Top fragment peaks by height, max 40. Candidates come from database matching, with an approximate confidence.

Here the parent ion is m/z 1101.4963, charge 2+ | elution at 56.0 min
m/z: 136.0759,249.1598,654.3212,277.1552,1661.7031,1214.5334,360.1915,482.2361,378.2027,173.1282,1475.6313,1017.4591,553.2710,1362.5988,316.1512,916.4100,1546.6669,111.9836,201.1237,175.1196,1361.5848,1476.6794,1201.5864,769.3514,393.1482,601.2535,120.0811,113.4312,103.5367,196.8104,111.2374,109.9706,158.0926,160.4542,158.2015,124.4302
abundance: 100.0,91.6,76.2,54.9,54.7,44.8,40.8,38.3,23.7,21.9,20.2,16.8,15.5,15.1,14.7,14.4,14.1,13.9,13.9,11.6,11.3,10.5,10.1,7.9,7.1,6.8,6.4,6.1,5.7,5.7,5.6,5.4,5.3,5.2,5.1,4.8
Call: YLTVDANFNM[Oxidation]TFDTAGSYR, probability 99%
PTMs: oxidation on M10
Chemical formula: C97H140N24O33S
Theoretical neutral mass: 2200.9735 Da
Precursor error: +2.0 ppm
Bonds covered: 9 of 18
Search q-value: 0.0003
Protein match: Major outer sheath protein (TPE_2758, S5ZXI9)
Residues the ladder does not order: Y1-L2, V4-M10, G16-Y18
Fragment matches:
* 175.1196 = y1
* 482.2361 = y4
* 553.2710 = y5
* 654.3212 = y6
* 769.3514 = y7
* 916.4100 = y8
* 1017.4591 = y9
* 277.1552 = b2
* 378.2027 = b3
* 158.0926 = y1-NH3
* 360.1915 = b3-H2O
* 249.1598 = a2
* 173.1282 = int TV-CO
* 201.1237 = int TV
* 316.1512 = int TVD
* 120.0811 = F immonium
* 136.0759 = Y immonium

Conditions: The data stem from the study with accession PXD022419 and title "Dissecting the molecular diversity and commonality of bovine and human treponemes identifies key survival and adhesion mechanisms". Sample details: organism: Treponema pedis; material: cell pellet. The proteins were cleaved with trypsin. What were the spectra measured on? Q Exactive.